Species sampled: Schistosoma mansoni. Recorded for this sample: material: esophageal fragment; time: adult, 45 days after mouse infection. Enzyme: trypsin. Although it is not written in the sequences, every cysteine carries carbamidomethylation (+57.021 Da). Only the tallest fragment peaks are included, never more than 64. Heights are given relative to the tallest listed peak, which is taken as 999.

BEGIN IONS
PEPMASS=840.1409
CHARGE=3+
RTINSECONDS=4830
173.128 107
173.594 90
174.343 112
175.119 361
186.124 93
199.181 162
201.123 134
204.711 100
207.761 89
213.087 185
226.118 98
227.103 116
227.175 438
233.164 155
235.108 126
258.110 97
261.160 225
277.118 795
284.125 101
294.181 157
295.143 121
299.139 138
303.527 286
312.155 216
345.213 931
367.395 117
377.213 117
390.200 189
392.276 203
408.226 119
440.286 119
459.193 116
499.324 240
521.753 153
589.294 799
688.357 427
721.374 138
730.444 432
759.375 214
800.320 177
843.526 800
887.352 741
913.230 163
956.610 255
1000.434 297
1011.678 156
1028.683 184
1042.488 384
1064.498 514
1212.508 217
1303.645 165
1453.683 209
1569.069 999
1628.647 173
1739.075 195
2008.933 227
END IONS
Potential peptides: {"APGGHEPLPEGIFFLLLTGKVPTK": "good, 90%"}
Formula: C120H188N28O31
Calculated mass: 2517.3995 Da
Mass error: +0.5 ppm
Matched intensity: 24%
Bonds covered: 7 of 23
Protein: Citrate synthase (A0A3Q0KVH9)
Annotation:
mz,ion
345.213,y3+
730.444,y7+
843.526,y8+
956.610,y9+
226.118,b3+
759.375,b8+
1042.488,b11+
521.753,b11++
284.125,int. PEG
408.226,int. IFF